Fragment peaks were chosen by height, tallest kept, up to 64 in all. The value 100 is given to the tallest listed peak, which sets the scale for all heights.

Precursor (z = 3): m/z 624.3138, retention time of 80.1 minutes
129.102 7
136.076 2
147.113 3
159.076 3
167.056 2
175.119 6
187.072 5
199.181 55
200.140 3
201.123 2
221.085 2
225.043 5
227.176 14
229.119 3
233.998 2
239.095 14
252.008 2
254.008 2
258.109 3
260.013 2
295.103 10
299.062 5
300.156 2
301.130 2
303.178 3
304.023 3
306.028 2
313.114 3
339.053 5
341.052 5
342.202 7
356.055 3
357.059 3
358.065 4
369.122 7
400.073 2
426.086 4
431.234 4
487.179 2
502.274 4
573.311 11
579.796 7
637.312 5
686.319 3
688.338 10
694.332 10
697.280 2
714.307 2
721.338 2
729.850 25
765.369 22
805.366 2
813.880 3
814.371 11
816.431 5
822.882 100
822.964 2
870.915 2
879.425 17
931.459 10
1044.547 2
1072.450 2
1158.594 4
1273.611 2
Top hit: LLDAANDNIDKDAAQQR
Reliability: secure, 99%
Next best: none
Molecular formula: C76H127N25O30
Calculated mass: 1869.9181 Da
Error: +0.8 ppm
Backbone bonds with an ion: 16 of 16
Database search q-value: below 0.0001
Fragment matches: 175.12 is y1, 303.18 is y2, 431.23 is y3, 502.27 is y4, 573.31 is y5, 688.34 is y6, 816.43 is y7, 931.46 is y8, 1044.55 is y9, 1158.59 is y10, 579.80 is y10 2+, 1273.61 is y11, 637.31 is y11 2+, 694.33 is y12 2+, 729.85 is y13 2+, 765.37 is y14 2+, 822.88 is y15 2+, 879.43 is y16 2+, 227.18 is b2, 342.20 is b3, 721.34 is y13-NH3 2+, 813.88 is y15-H2O 2+, 814.37 is y15-NH3 2+, 870.92 is y16-NH3 2+, 199.18 is a2, 159.08 is int(DA-CO), 187.07 is int(DA), 201.12 is int(LD-CO), 229.12 is int(LD), 258.11 is int(DAA), 300.16 is int(LDA)

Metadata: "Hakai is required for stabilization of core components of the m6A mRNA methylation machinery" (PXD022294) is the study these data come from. The sample was obtained from Drosophila melanogaster. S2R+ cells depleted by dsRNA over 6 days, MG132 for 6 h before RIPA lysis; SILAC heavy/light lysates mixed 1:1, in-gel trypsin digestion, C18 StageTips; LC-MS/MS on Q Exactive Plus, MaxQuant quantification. Sample details: strain: S2R+; material: cells; genotype: control knockdown (lacZ dsRNA). The proteins underwent trypsin digestion. The measurements used Q Exactive Plus as the mass spectrometer and HCD for fragmentation.